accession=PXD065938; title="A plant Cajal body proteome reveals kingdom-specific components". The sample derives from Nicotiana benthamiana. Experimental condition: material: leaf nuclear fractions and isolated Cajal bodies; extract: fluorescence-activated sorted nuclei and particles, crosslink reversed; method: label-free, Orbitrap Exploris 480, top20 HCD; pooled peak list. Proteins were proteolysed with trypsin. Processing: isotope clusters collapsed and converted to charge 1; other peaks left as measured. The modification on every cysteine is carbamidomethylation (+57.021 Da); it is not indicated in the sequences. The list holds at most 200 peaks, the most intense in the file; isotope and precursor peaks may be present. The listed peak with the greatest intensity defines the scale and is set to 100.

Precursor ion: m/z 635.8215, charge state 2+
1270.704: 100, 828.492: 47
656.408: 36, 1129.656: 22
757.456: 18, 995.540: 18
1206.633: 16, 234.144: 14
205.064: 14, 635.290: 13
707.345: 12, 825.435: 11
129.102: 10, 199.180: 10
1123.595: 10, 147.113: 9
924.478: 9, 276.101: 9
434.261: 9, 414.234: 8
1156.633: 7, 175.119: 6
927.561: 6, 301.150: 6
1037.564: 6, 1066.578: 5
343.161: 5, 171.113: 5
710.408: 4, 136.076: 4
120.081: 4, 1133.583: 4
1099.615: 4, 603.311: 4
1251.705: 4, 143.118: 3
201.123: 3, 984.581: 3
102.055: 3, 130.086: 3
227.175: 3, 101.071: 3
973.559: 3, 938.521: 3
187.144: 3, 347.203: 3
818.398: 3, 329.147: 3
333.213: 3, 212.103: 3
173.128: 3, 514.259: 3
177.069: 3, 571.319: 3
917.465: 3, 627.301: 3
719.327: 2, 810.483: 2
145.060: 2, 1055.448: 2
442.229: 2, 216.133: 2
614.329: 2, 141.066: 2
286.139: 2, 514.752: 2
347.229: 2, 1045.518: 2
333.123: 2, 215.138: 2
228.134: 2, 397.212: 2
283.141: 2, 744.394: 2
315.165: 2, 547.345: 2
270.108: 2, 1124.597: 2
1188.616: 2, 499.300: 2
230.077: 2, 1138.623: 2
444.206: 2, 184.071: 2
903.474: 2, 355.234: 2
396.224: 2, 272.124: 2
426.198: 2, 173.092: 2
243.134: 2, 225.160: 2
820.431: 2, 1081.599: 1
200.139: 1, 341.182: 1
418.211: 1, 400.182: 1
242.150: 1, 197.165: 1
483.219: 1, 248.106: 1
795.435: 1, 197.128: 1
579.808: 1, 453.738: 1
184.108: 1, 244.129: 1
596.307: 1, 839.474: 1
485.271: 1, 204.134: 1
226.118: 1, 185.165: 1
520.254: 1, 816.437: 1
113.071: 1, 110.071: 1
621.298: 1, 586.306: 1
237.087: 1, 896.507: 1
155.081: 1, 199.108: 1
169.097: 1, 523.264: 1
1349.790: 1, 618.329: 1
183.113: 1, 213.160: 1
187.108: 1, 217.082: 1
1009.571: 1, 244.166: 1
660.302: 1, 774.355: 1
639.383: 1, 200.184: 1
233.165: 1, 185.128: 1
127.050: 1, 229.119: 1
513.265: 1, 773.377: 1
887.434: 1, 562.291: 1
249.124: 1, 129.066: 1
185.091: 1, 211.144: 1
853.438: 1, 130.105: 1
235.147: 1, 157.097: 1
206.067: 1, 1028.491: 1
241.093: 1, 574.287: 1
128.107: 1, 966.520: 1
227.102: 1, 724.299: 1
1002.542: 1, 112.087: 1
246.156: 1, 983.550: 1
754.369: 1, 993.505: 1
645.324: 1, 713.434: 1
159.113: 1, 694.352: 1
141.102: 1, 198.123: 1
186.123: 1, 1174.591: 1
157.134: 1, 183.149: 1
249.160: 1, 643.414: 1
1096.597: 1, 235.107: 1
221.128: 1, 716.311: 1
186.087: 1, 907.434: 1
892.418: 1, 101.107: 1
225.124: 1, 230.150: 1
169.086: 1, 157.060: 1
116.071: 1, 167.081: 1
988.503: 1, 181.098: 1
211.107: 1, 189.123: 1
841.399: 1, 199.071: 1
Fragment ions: 147.113 [y1] | 234.144 [y2] | 333.213 [y3] | 434.261 [y4] | 547.345 [y5] | 710.408 [y6] | 825.435 [y7] | 938.521 [y8] | 995.540 [y9] | 1066.578 [y10] | 1123.595 [y11] | 205.064 [b2] | 276.101 [b3] | 333.123 [b4] | 724.299 [b7] | 129.102 [y1-H2O] | 130.086 [y1-NH3] | 216.133 [y2-H2O] | 141.066 [b2-CH4SO] | 212.103 [b3-CH4SO] | 660.302 [b7-CH4SO] | 773.377 [b8-CH4SO] | 177.069 [a2] | 248.106 [a3] | 627.301 [prec-NH3^2+] | 186.087 [GAG internal] | 242.150 [AGL internal] | 286.139 [GLD internal] | 101.107 [imm(K)] | 136.076 [imm(Y)] | 130.105 [y1-H2O M+1] | 206.067 [b2 M+1] | 235.147 [y2 M+1] | 1124.597 [y11 M+1]
ID: M[+15.9949]GAGLDYITVSK [confident]
Formula: C55H91N13O19S; Theoretical neutral mass: 1269.6275 Da; Mass error: +0.8 ppm; Explained intensity: 23%; Bonds covered: 11 of 11; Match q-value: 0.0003; Order not shown by the fragments: none